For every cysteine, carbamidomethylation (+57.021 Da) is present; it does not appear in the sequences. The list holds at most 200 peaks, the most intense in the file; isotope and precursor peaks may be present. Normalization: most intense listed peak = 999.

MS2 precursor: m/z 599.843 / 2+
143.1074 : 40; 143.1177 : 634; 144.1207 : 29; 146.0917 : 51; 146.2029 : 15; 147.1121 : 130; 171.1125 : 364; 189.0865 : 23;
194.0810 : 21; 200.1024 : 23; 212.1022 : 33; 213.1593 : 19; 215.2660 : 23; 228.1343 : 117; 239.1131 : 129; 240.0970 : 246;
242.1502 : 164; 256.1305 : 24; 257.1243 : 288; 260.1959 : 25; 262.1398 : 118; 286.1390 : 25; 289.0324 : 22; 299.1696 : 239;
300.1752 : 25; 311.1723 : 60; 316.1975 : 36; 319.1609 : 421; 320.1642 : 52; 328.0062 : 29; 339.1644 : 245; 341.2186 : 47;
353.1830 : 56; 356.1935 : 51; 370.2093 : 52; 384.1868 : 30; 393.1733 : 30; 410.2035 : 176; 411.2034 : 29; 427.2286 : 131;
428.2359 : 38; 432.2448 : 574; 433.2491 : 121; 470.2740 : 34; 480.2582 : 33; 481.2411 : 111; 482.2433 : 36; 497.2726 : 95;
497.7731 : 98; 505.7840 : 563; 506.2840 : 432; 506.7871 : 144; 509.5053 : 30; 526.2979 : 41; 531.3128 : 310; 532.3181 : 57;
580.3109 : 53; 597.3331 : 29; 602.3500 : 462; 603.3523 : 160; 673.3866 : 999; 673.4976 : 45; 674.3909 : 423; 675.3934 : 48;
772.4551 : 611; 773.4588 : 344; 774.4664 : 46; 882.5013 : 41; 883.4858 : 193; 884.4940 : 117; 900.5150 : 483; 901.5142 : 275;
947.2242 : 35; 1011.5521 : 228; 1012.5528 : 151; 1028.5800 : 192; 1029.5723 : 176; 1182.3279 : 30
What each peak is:
y1+ +K 147.1121
y2+ +D 262.1398
y3+ +G 319.1609
y4+ +L 432.2448
y5+ +V 531.3128
y6+ +A 602.3500
y7+ +A 673.3866
y8+ +V 772.4551
y9+ +Q 900.5150
y10+ +Q 1028.5800
b2+ +AV 171.1125
b3+ +Q 299.1696
b4+ +Q 427.2286
b5+ +V 526.2979
b6+ +A 597.3331
y9-H2O+ 882.5013
y9-NH3+ 883.4858
y10-NH3+ 1011.5521
y10-H2O++ 505.7840
b4-NH3+ 410.2035
b6-NH3+ 580.3109
a2+ 143.1177
VL internal 213.1593
VQ internal 228.1343
VAA internal 242.1502
QQ internal 257.1243
LGD internal 286.1390
VAAV internal 341.2186
VQQ internal 356.1935
QVAA internal 370.2093
a2+ iso1 144.1207
b3+ iso1 300.1752
y3+ iso1 320.1642
b4-NH3+ iso1 411.2034
b4+ iso1 428.2359
y4+ iso1 433.2491
y10-H2O++ iso1 506.2840
y10-H2O++ iso2 506.7871
y5+ iso1 532.3181
y6+ iso1 603.3523
y7+ iso1 674.3909
y7+ iso2 675.3934
y8+ iso1 773.4588
y8+ iso2 774.4664
y9-NH3+ iso1 884.4940
y9+ iso1 901.5142
y10-NH3+ iso1 1012.5528
Candidate: AVQQVAAVLGDK (confidence 0.99)
Formula: C52H91N15O17; Intensity explained: 84%; Source protein: Leucine--tRNA ligase (leuS, Q6MQU3); Protein positions: 767-778

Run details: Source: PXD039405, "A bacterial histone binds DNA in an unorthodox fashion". Sample details: organism: Bdellovibrio bacteriovorus; material: cells; extract: whole cell extract; method: Q Exactive, HCD, 120 min gradient. Digested with trypsin. Frag. method: HCD.